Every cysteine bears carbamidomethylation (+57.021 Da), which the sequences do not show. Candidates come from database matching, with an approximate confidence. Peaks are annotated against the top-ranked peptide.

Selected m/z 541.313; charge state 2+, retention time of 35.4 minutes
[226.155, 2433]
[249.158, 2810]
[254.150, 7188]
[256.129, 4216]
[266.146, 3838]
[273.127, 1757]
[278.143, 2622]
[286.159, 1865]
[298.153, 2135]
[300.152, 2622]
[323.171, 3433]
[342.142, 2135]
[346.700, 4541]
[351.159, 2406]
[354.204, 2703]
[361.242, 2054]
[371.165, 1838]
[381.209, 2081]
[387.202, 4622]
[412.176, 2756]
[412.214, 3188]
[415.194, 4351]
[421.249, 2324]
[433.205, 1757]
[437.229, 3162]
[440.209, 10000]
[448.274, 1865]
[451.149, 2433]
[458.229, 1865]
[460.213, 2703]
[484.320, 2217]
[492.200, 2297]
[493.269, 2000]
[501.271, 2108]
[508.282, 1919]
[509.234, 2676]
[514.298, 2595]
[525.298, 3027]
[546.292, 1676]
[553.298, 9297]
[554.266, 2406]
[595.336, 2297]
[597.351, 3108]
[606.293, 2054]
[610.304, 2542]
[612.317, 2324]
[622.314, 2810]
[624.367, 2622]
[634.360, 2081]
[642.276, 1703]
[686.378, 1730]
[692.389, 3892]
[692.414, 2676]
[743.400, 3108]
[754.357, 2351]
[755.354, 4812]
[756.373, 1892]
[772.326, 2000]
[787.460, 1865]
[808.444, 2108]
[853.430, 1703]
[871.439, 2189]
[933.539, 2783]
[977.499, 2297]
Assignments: 249.158 (a2); 346.700 (y6^2); 361.242 (y3); 448.274 (y4); 595.336 (y5); 634.360 (b5); 692.389 (y6); 787.460 (y7-H2O)
Candidates:
- YILPFSTLK (90%)
Bond coverage: 4 of 8; From protein: Sterile alpha motif domain-containing protein 9-like (Samd9l, Q69Z37); Location: 1376-1384; Organism: Mus musculus; Order not shown by the fragments: Y1-L3, T7-K9

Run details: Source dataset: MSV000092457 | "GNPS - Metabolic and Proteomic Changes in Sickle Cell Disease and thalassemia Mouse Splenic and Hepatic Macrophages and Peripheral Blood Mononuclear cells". The analysed material came from Mus musculus. Protein digestion was performed with trypsin. The measurements were made on timsTOF Pro 2.